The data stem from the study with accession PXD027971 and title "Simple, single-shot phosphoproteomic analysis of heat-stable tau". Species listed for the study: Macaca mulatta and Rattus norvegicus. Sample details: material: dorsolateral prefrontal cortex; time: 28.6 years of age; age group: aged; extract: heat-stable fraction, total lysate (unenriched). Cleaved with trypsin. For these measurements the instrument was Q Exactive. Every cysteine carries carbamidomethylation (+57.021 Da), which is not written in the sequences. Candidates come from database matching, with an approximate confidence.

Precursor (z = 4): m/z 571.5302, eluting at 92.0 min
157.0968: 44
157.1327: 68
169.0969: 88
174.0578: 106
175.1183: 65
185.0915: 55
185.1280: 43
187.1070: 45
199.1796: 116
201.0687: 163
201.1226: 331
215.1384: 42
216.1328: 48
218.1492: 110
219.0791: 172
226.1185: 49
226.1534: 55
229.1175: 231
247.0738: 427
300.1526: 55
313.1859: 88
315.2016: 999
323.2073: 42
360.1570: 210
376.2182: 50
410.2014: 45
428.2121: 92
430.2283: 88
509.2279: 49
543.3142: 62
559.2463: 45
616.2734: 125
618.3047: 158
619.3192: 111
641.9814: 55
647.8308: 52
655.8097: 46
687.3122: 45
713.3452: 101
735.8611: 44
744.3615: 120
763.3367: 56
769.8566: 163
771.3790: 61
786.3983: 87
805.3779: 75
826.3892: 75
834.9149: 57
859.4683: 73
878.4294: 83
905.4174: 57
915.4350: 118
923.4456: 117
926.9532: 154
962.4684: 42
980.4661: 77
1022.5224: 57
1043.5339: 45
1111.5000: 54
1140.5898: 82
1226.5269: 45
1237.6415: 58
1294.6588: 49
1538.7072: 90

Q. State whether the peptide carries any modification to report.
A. No, nothing to report.

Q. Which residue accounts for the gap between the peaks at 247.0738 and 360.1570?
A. The gap comes to 113.0832. The residue that fits is leucine or isoleucine (L/I), residue mass 113.0841.

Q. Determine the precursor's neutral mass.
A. Neutral mass: 2282.092 Da; formula: (m/z − 1.00728) × 4.

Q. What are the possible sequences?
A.
#1 MDLAPSKDMGPPKENEIDPAK | very high, 99%

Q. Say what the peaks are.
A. 218.1492 -> y2+, 315.2016 -> y3+, 430.2283 -> y4+, 543.3142 -> y5+, 786.3983 -> y7+, 915.4350 -> y8+, 1043.5339 -> y9+, 1140.5898 -> y10+, 1237.6415 -> y11+, 619.3192 -> y11++, 1294.6588 -> y12+, 647.8308 -> y12++, 713.3452 -> y13++, 834.9149 -> y15++, 878.4294 -> y16++, 926.9532 -> y17++, 618.3047 -> y17+++, 962.4684 -> y18++, 641.9814 -> y18+++, 247.0738 -> b2+, 360.1570 -> b3+, 201.1226 -> y2-NH3+, 826.3892 -> y15-NH3++, 219.0791 -> a2+, 157.0968 -> int(PS-CO), 157.1327 -> int(LA-CO), 169.0969 -> int(AP), 185.0915 -> int(PS), 185.1280 -> int(LA), 216.1328 -> int(SK), 226.1534 -> int(PK), 229.1175 -> int(DL), 300.1526 -> int(DLA), 313.1859 -> int(PSK), 323.2073 -> int(PPK), 428.2121 -> int(PSKD), 616.2734 -> int(PSKDMG)

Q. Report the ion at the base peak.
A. The signal at m/z 315.2016 is annotated y3+: the last 3 residues (PAK), charge 1+.

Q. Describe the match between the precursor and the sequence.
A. The m/z should be 571.5303 in theory, so the error is -0.3 ppm.

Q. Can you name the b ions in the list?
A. b2 and b3.